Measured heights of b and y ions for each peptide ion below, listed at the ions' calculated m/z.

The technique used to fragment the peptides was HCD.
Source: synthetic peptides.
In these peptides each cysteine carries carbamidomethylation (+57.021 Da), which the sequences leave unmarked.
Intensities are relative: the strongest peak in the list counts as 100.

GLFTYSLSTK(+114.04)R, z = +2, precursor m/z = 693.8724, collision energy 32
171.11 | 9% (b2); 175.12 | 7% (y1); 318.18 | 14% (b3); 417.26 | 4% (y2); 419.23 | 11% (b4)
484.76 | 4% (y7++); 518.30 | 12% (y3); 535.29 | 3% (y8++); 605.34 | 47% (y4); 608.82 | 4% (y9++)
718.42 | 34% (y5); 805.45 | 100% (y6); 968.52 | 71% (y7); 1069.56 | 52% (y8); 1216.63 | 12% (y9)

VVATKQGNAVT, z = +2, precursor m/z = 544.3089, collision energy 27
120.07 | 15% (y1); 199.14 | 64% (b2); 219.13 | 12% (y2); 270.18 | 10% (b3); 371.23 | 6% (b4)
399.73 | 5% (b8++); 435.25 | 38% (b9++); 445.24 | 4% (y9++); 484.78 | 9% (b10++); 589.29 | 3% (y6)
717.39 | 8% (y7); 798.45 | 5% (b8); 818.44 | 19% (y8); 869.48 | 73% (b9); 889.47 | 100% (y9)
968.55 | 8% (b10); 988.54 | 7% (y10)

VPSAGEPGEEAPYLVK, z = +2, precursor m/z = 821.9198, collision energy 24
147.11 | 10% (y1); 197.13 | 14% (b2); 246.18 | 12% (y2); 284.16 | 10% (b3); 355.20 | 13% (b4)
359.27 | 4% (y3); 412.22 | 7% (b5); 541.26 | 91% (b6); 551.79 | 16% (y10++); 619.38 | 16% (y5)
638.31 | 2% (b7); 680.34 | 2% (y13++); 690.42 | 9% (y6); 695.34 | 1% (b8); 723.86 | 5% (y14++)
772.39 | 100% (y15++); 819.46 | 6% (y7); 824.38 | 4% (b9); 948.50 | 2% (y8); 953.42 | 5% (b10)
1005.53 | 4% (y9); 1024.46 | 11% (b11); 1102.58 | 92% (y10); 1231.62 | 5% (y11); 1284.57 | 5% (b13)
1288.64 | 15% (y12); 1359.68 | 6% (y13); 1397.66 | 5% (b14); 1446.71 | 13% (y14); 1496.73 | 4% (b15)

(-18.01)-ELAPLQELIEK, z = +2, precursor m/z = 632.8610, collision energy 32
147.11 | 9% (y1); 225.12 | 3% (b2); 276.16 | 11% (y2); 296.16 | 2% (b3); 389.24 | 8% (y3)
393.21 | 7% (b4); 485.28 | 100% (y8++); 502.32 | 7% (y4); 506.30 | 2% (b5); 520.80 | 10% (y9++)
631.37 | 15% (y5); 759.42 | 33% (y6); 763.40 | 5% (b7); 872.51 | 20% (y7); 876.48 | 1% (b8)
969.56 | 25% (y8); 1040.60 | 2% (y9)

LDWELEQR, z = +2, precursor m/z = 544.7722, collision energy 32
175.12 | 13% (y1); 229.12 | 26% (b2); 303.18 | 38% (y2); 415.20 | 11% (b3); 430.72 | 8% (y6++)
432.22 | 34% (y3); 544.24 | 5% (b4); 545.30 | 100% (y4); 657.32 | 6% (b5); 674.35 | 79% (y5)
860.43 | 74% (y6); 975.45 | 45% (y7)

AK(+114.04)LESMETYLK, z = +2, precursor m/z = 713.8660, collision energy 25
147.11 | 11% (y1); 260.20 | 6% (y2); 314.18 | 34% (b2); 423.26 | 5% (y3); 427.27 | 18% (b3)
524.31 | 6% (y4); 556.31 | 9% (b4); 584.27 | 3% (b9++); 653.35 | 6% (y5); 678.35 | 22% (y10++)
774.38 | 4% (b6); 784.39 | 7% (y6); 871.42 | 28% (y7); 903.42 | 4% (b7); 1000.47 | 51% (y8)
1113.55 | 100% (y9); 1167.54 | 6% (b9); 1280.62 | 5% (b10)

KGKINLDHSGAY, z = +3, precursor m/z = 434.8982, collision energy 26
182.08 | 100% (y1); 186.12 | 4% (b2); 253.12 | 19% (y2); 310.14 | 2% (y3); 314.22 | 1% (b3)
397.17 | 3% (y4); 427.30 | 1% (b4); 453.76 | 16% (b8++); 497.28 | 15% (b9++); 525.79 | 43% (b10++)
534.23 | 2% (y5); 561.31 | 99% (b11++); 587.80 | 30% (y11++); 649.26 | 6% (y6); 762.34 | 4% (y7)
769.46 | 2% (b7); 876.38 | 2% (y8); 989.47 | 2% (y9)

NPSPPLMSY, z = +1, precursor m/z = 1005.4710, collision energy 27
212.10 | 4% (b2); 299.14 | 1% (b3); 396.19 | 2% (b4); 606.32 | 3% (b6); 610.29 | 5% (y5)
707.34 | 100% (y6); 737.37 | 6% (b7); 794.38 | 5% (y7); 824.40 | 2% (b8); 891.43 | 4% (y8)

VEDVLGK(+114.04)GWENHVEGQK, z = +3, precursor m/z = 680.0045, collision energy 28
147.11 | 8% (y1); 229.12 | 34% (b2); 275.17 | 1% (y2); 332.19 | 11% (y3); 344.15 | 54% (b3)
406.21 | 2% (y7++); 443.21 | 16% (b4); 461.24 | 12% (y4); 556.30 | 5% (b5); 560.30 | 7% (y5)
563.77 | 2% (y9++); 592.28 | 18% (y10++); 697.36 | 7% (y6); 713.35 | 18% (y11++); 739.85 | 1% (b12++)
741.86 | 100% (y12++); 789.39 | 5% (b13++); 798.40 | 83% (y13++); 811.41 | 8% (y7); 847.93 | 22% (y14++)
905.45 | 78% (y15++); 940.45 | 11% (y8); 969.97 | 26% (y16++); 1126.53 | 6% (y9); 1183.55 | 21% (y10)
1478.70 | 2% (b12); 1482.71 | 3% (y12)